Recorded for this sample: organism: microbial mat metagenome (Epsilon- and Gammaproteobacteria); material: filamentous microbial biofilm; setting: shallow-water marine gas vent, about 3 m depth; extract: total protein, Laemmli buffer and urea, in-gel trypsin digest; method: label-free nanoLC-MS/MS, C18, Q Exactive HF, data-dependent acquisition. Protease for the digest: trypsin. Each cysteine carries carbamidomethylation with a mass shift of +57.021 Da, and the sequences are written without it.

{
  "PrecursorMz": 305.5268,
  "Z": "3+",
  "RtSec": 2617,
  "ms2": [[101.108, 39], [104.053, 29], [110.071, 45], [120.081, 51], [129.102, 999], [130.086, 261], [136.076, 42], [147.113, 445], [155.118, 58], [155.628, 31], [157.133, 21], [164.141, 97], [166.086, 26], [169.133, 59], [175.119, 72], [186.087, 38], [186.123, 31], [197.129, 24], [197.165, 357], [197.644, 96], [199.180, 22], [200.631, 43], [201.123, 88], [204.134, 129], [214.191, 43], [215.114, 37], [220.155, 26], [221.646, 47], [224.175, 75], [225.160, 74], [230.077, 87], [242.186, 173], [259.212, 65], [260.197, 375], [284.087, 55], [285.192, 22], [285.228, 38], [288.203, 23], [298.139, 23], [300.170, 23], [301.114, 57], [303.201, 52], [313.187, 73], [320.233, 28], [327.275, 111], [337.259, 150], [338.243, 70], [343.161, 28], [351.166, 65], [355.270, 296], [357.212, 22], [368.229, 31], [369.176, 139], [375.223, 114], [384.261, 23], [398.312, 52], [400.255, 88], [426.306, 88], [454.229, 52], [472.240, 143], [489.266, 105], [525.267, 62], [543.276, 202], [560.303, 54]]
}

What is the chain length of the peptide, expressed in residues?
8 residues long.

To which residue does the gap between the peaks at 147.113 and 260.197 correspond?
The spacing comes out at 113.084. That corresponds to leucine or isoleucine (L/I), residue mass 113.084.

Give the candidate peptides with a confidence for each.
KILANDLK - 0.99

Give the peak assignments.
101.108 a1 | 129.102 y1-18 | 130.086 y1-17 | 147.113 y1 | 169.133 b3-18^2+ | 186.087 AN internal | 214.191 a2 | 224.175 b2-18 | 225.160 b2-17 | 230.077 ND internal | 242.186 b2 | 260.197 y2 | 301.114 AND internal | 327.275 a3 | 337.259 b3-18 | 338.243 b3-17 | 343.161 NDL internal | 355.270 b3 | 357.212 y3-18 | 375.223 y3 | 398.312 a4 | 426.306 b4 | 472.240 y4-17 | 489.266 y4 | 543.276 y5-17 | 560.303 y5

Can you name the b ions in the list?
b2, b3 and b4.

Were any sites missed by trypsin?
The missed-cleavage count is 1, with no cut after K1.

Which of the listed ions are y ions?
y1, y2, y3, y4 and y5.

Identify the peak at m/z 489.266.
The signal at m/z 489.266 is annotated y4: the last 4 residues (NDLK), charge 1+.